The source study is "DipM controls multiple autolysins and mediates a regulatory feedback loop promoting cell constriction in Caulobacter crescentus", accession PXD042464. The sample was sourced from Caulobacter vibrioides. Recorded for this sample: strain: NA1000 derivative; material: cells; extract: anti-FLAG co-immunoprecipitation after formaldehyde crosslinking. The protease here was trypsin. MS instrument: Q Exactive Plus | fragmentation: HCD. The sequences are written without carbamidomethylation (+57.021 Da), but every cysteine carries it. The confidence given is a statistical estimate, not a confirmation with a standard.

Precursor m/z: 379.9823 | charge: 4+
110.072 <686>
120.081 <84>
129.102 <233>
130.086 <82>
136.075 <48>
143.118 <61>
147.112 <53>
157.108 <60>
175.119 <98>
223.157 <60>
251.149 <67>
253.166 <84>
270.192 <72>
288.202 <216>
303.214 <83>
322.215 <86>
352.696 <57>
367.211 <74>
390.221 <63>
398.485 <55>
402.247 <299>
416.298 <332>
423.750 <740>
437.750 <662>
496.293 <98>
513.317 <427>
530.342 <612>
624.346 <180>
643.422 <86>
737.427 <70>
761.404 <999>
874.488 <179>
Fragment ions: 147.112 [y1 +K] | 303.214 [y2 +R] | 416.298 [y3 +L] | 530.342 [y4 +N] | 643.422 [y5 +L] | 322.215 [y5(2+)] | 251.149 [b2 +HL] | 352.696 [b6(2+)] | 761.404 [b7 +G] | 874.488 [b8 +L] | 437.750 [b8(2+)] | 129.102 [y1-H2O] | 130.086 [y1-NH3] | 513.317 [y4-NH3] | 390.221 [b3-NH3] | 223.157 [a2] | 270.192 [internal-LR] | 110.072 [imm H]
Sequence: HLRPEAGLLNLRK
Estimated probability: 99%
Modifications: none
Formula: C67H117N23O17
Monoisotopic mass: 1515.8998 Da
Mass error: +0.2 ppm
Matched intensity: 69%
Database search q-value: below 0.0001
From protein: 3-isopropylmalate dehydrogenase (leuB, Q9ABN3)
Position in protein: 80-92
Neutral mass: 1515.900 Da